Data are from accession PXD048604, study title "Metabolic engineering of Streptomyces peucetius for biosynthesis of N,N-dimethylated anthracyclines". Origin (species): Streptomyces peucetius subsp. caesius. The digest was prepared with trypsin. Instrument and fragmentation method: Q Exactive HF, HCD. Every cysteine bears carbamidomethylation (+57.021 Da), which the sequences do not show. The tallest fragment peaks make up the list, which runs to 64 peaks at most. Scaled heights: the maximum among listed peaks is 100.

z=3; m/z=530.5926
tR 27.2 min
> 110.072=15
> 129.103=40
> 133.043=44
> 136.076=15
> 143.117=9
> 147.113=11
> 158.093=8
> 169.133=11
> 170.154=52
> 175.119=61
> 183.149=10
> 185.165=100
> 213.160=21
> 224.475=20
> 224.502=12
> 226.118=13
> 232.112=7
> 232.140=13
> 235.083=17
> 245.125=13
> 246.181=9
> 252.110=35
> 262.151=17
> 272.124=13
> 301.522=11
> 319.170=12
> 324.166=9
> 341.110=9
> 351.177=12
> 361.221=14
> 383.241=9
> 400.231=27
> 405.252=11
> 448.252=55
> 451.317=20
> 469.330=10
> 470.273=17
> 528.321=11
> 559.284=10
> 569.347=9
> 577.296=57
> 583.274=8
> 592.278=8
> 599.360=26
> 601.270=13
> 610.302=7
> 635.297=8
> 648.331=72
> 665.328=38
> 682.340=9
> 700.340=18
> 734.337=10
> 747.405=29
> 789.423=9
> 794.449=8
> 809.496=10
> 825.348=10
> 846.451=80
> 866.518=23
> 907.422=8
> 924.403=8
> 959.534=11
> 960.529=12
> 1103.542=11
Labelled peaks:
y1 +R 175.119
y2 +S 262.151
y3 +V 361.221
y4 +S 448.252
y5 +E 577.296
y6 +A 648.331
y7 +V 747.405
y8 +C 907.422
y10 +PV 1103.542
y1-NH3 158.093
y2-NH3 245.125
y5-H2O 559.284
b4-H2O 341.110
b7-H2O 665.328
b8-H2O 825.348
imm C(cam) 133.043
Putative IDs:
* EGGDKPVCVAESVSR (0.99)
Modifications: only the fixed ones
Theoretical neutral mass: 1588.7515 Da
Mass error: +2.8 ppm
Backbone bonds with an ion: 9 of 14
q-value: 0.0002
Source protein: MaoC family dehydratase (OGH68_07205, A0ABY6I2R5)
Position in protein: 136-150
Taxon: Streptomyces peucetius
Measured neutral mass: 1588.756 Da
Order not shown by the fragments: E1-K5, P6-V7